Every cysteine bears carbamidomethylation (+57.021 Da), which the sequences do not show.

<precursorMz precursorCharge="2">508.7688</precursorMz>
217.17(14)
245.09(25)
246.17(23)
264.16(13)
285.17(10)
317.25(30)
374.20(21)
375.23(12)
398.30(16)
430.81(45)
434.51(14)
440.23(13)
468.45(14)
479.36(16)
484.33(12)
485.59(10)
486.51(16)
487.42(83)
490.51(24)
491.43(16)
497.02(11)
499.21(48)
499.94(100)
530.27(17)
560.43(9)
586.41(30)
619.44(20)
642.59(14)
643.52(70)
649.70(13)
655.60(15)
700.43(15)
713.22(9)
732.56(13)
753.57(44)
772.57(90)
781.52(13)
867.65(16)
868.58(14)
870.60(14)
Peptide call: N(+0.98)EEGVGIGIK [secure]
Elemental formula: C43H73N11O17
Calculated mass: 1015.5186 Da
Error: +4.4 ppm
Intensity explained: 51%
Cleavages seen: 6 of 9
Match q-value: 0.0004
Protein match: Glyoxal reductase (yvgN, O32210)
Observed mass: 1015.523 Da
Peak identities: a2 217.17, b2 245.09, y3 317.25, b3 374.20, y5 487.42, prec-H2O 2+ 499.94, b5 530.27, y6 586.41, y7 643.52, b7 700.43, y8 772.57, b9 870.60

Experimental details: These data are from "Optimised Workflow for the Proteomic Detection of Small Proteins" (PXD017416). Sample source (organism): Bacillus subtilis subsp. subtilis str. 168. Conditions of this sample: strain: 168 trp+; material: cells; extract: trypsin digest; method: LTQ Orbitrap Elite, CID. Peptides were produced with trypsin as the protease. Precursors were fragmented using CID. MS2 resolution: low (0.5 m/z tolerance).